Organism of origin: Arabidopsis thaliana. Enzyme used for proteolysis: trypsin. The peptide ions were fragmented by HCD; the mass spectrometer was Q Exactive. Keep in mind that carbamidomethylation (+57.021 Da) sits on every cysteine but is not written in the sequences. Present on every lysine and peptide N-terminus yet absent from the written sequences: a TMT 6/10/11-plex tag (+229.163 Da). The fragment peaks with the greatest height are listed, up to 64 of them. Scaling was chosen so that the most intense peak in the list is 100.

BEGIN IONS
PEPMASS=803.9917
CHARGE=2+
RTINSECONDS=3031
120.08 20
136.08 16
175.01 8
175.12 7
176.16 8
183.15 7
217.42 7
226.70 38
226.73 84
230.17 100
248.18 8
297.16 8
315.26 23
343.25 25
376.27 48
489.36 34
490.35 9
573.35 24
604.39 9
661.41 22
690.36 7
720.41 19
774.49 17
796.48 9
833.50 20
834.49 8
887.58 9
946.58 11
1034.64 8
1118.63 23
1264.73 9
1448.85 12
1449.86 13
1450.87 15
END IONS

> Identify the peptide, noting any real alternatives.
ITEFLLGDLK
Match probability: 99%

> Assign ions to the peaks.
| m/z | ion |
|---|---|
| 376.27 | y1 +K |
| 489.36 | y2 +L |
| 604.39 | y3 +D |
| 661.41 | y4 +G |
| 774.49 | y5 +L |
| 887.58 | y6 +L |
| 1034.64 | y7 +F |
| 1264.73 | y9 +TE |
| 343.25 | b1 +I |
| 573.35 | b3 +TE |
| 720.41 | b4 +F |
| 833.50 | b5 +L |
| 946.58 | b6 +L |
| 1118.63 | b8 +GD |
| 315.26 | a1 |
| 120.08 | imm F |
| 230.17 | intact tag |
| 490.35 | y2 iso1 |
| 834.49 | b5 iso1 |